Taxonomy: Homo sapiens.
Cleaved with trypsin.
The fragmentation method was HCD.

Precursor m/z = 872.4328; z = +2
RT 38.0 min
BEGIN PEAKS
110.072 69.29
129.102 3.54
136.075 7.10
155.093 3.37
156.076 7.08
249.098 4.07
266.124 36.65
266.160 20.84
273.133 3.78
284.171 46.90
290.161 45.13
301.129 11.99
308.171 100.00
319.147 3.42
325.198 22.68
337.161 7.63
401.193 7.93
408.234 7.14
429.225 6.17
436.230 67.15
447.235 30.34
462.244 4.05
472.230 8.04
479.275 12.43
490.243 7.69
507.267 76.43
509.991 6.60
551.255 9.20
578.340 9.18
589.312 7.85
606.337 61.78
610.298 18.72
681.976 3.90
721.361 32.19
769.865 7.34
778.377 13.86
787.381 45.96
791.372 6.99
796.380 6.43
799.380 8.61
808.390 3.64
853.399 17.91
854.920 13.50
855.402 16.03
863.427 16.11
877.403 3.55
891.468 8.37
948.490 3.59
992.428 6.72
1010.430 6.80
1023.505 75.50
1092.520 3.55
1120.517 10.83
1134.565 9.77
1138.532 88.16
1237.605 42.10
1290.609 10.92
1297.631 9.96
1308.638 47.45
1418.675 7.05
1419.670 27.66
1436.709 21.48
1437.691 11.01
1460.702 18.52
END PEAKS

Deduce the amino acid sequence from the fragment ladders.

Precursor: m/z 872.4328; charge: 2+; neutral mass: 1742.851 Da.

y ions: C-terminus first, starting mass water plus a proton (19.018):
y2 284.171: +265.153 = a gap that may be H + K (this step gives no order)
y3 447.235: +163.064 = Y
y4 610.298: +163.063 = Y
y5 796.380: +186.082 = W
y6 853.399: +57.019 = G
y8 1023.505: +170.106 = a gap that may be A + V, or G + L/I (this step gives no order)
y9 1138.532: +115.027 = maybe D
y10 1237.605: +99.073 = V
y11 1308.638: +71.033 = A
How far from the last y ion to MH+? 435.22 = a gap that this step does not resolve

b ions in order from the N-terminus, measured from a proton (1.007):
b ion 308.171: +307.164 = a gap that this step does not resolve
b ion 436.230: +128.059 = Q
b ion 507.267: +71.037 = A
b ion 606.337: +99.070 = V
b ion 721.361: +115.024 = maybe D
b ion 778.377: +57.016 = G
b ion 891.468: +113.091 = L/I
b ion 948.490: +57.022 = G
b ion 1134.565: +186.075 = W
b ion 1297.631: +163.066 = Y
b ion 1460.702: +163.071 = Y
MH+ - H2O - last b ion: 265.15 = a gap that may be H + K (this step gives no order)

Together the steps give [307.164 Da]QAV[115.024 Da]GLGWYY[265.153 Da], with each open stretch written as its mass. Any L could be I.

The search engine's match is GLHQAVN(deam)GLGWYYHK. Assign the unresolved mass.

GLH accounts for the 307.164 gap (calc. 307.164).
N(deam) accounts for the 115.024 gap (calc. 115.027).
HK accounts for the 265.153 gap (calc. 265.154).
Total: 1742.853 Da calculated, 1742.851 Da from the precursor.

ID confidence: very strong, 99%
Fragment ions:
110.072  H immonium
129.102  y1-H2O
136.075  Y immonium
266.124  int HQ
266.160  y2-H2O
273.133  int YH-CO
284.171  y2
290.161  b3-H2O
301.129  int YH
308.171  b3
337.161  int HQA
408.234  a4
429.225  y3-H2O
436.230  b4
447.235  y3
479.275  a5
490.243  b5-NH3
507.267  b5
578.340  a6
589.312  b6-NH3
606.337  b6
610.298  y4
721.361  b7
778.377  b8
787.381  y13 2+
796.380  y5
799.380  b14 2+
853.399  y6
863.427  parent-H2O 2+
891.468  b9
948.490  b10
1023.505  y8
1134.565  b11
1138.532  y9
1237.605  y10
1297.631  b12
1308.638  y11
1419.670  y12-NH3
1460.702  b13